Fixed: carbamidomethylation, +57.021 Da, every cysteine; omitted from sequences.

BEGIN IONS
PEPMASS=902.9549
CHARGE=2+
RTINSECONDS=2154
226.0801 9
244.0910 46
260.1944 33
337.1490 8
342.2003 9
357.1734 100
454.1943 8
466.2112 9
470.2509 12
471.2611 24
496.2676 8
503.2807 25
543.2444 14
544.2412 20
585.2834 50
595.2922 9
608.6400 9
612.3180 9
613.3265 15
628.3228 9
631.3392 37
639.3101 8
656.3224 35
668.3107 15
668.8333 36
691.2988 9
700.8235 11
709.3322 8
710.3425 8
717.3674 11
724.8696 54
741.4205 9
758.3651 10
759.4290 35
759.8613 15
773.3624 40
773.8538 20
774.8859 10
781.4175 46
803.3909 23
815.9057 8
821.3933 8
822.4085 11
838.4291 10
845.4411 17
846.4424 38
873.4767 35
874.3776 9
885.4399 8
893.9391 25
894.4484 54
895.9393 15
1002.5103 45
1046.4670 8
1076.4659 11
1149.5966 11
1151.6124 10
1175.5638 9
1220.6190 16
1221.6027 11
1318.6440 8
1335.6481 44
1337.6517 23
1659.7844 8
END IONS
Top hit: DQLLDAFENKQNELK
How sure: 99%
Modified residues: none | Precursor error: -2.8 ppm | Bond coverage: 12 of 14 | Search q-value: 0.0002 | Protein match: Portal protein (11, Q9B0B0) | Location: 14-28 | Observed mass: 1803.895 Da | Order taken from the database: N12-E13, L14-K15
Matched peaks:
357.1734	b3
724.8696	y12^2
894.4484	p-17^2
585.2834	b5
244.0910	b2
781.4175	y13^2
1002.5103	y8
1335.6481	y11
773.3624	b13^2
631.3392	y5
873.4767	y7
759.4290	y6
656.3224	b6
260.1944	y2
503.2807	y4
893.9391	p-18^2
803.3909	b7
845.4411	y14^2
1220.6190	y10
613.3265	y5-18
1149.5966	y9
226.0801	b2-18
628.3228	a6
741.4205	y6-18
342.2003	LLD internal
821.3933	b14-17^2
1046.4670	b9
1318.6440	y11-17

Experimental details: Species: Mycobacterium phage Bxb1. Sample conditions: material: purified phage particles; extract: SDS lysate, S-trap tryptic digest. Digested with trypsin. Acquisition was done on timsTOF Pro 2.